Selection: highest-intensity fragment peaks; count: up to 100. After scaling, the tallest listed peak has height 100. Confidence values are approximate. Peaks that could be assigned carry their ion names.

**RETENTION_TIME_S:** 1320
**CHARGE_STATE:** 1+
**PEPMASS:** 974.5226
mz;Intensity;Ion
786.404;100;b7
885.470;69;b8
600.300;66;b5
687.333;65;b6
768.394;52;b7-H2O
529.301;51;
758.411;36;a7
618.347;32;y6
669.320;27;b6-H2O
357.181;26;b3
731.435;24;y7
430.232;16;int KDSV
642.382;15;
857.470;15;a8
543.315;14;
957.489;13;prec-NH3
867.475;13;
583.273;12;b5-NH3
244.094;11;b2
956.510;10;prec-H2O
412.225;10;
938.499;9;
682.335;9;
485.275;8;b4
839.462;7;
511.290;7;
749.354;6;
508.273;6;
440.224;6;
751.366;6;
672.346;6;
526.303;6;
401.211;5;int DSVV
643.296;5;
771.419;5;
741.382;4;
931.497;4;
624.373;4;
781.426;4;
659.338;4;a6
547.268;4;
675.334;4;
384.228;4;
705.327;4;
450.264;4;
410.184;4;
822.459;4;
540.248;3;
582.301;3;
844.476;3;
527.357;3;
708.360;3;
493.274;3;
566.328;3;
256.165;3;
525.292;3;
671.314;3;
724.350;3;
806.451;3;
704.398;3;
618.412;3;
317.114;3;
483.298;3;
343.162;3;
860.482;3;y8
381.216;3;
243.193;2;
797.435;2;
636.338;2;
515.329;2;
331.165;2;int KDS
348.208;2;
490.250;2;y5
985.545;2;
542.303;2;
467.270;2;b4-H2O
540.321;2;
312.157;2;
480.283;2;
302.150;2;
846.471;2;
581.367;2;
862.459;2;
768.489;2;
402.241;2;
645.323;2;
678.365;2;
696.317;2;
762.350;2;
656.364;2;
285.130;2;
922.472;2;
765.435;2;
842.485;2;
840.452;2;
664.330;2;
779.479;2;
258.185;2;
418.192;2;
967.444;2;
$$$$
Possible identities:
1. NEIKDSVVA | secure
Modified residues: none; Monoisotopic mass: 973.5080 Da; Mass error: +7.5 ppm; Share of listed intensity explained: 64%; Bonds covered: 8 of 8; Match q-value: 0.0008; From protein: Elongation factor 2 (EEF2, P13639); Organism: Homo sapiens; Order not shown by the fragments: none

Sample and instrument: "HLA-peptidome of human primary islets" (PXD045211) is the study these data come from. Sample origin: Homo sapiens. Sample conditions: material: pancreatic islets; clinical group: non-diabetic donor; treatment: none (untreated); extract: HLA class I-bound peptides (W6/32 immunoprecipitation). The analysis was done without digesting the sample with a protease. The mass spectrometer was timsTOF SCP.